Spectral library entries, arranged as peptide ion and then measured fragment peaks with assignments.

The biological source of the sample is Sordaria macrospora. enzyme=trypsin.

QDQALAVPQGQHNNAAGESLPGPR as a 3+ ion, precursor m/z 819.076
226.119 Th / 2 internal PQ
355.125 Th / 37 b3-NH3
398.166 Th / 2
411.196 Th / 3 internal PQGQ
426.162 Th / 56 b4-NH3
426.245 Th / 11 y4
463.209 Th / 3
511.252 Th / 5
539.246 Th / 38 b5-NH3
548.260 Th / 3 internal PQGQH
610.283 Th / 29 b6-NH3
626.367 Th / 5 y6
713.324 Th / 2
753.373 Th / 3
812.428 Th / 8 y8
848.403 Th / 3
857.414 Th / 5
865.923 Th / 41
883.466 Th / 8 y9
915.457 Th / 12
918.421 Th / 3
925.412 Th / 4
950.481 Th / 4 y19++
950.976 Th / 12
954.502 Th / 5 y10
1007.521 Th / 3
1068.547 Th / 6 y11
1104.482 Th / 2
1166.458 Th / 5
1182.594 Th / 6 y12
1183.583 Th / 6
1304.596 Th / 3
1319.648 Th / 8 y13
1504.735 Th / 7 y15
1694.796 Th / 5
1712.817 Th / 14 y17-NH3
1729.835 Th / 100 y17
1811.893 Th / 4 y18-NH3
1828.903 Th / 15 y18
1882.906 Th / 2 y19-NH3
Est. probability: 99%

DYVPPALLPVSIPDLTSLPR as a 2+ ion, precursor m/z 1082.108
153.439 Th / 1
236.568 Th / 1
251.102 Th / 6 a2
266.149 Th / 15 internal PPA
272.170 Th / 2 y2
279.097 Th / 7 b2
282.183 Th / 2
313.191 Th / 2
351.237 Th / 3
357.192 Th / 2
379.235 Th / 23
464.323 Th / 8
492.318 Th / 31 internal PPALL
657.321 Th / 2
685.360 Th / 2
686.415 Th / 9 y6
728.375 Th / 2
757.402 Th / 2
770.397 Th / 2
869.466 Th / 7 b8
893.532 Th / 20 y17++
894.027 Th / 100
898.494 Th / 13 y8
1012.577 Th / 1
1098.608 Th / 2 y10
1294.740 Th / 79 y12
1296.730 Th / 2
1407.807 Th / 17 y13
1520.889 Th / 3 y14
1521.870 Th / 5
1688.977 Th / 2 y16
1689.957 Th / 9
1787.030 Th / 7
Est. probability: 99%

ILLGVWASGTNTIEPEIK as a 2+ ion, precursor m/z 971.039
159.091 Th / 11 Imm-W
199.180 Th / 17 a2
227.104 Th / 7 internal EP
227.175 Th / 32 b2
242.186 Th / 7 y2-H2O
260.197 Th / 13 y2
270.181 Th / 18 internal LGV
284.196 Th / 12 internal LLG
355.270 Th / 17
383.265 Th / 28 internal LLGV
397.280 Th / 13 b4
451.328 Th / 7
456.261 Th / 7 internal LGVW
468.354 Th / 12 a5
486.292 Th / 78 y4
496.351 Th / 8 b5
522.303 Th / 6
527.297 Th / 7
569.343 Th / 8
597.325 Th / 11 y5-H2O
615.334 Th / 18 y5
640.387 Th / 8
669.369 Th / 6
728.416 Th / 7 y6
930.472 Th / 16
938.969 Th / 28
1044.545 Th / 7 y9
1101.579 Th / 28 y10
1129.542 Th / 7
1188.610 Th / 66 y11
1257.573 Th / 9
1259.650 Th / 57 y12
1358.627 Th / 12
1423.618 Th / 8
1427.707 Th / 8 y13-H2O
1445.734 Th / 100 y13
1488.677 Th / 11
1601.826 Th / 18 y15
1635.739 Th / 14
1699.726 Th / 7
Est. probability: 99%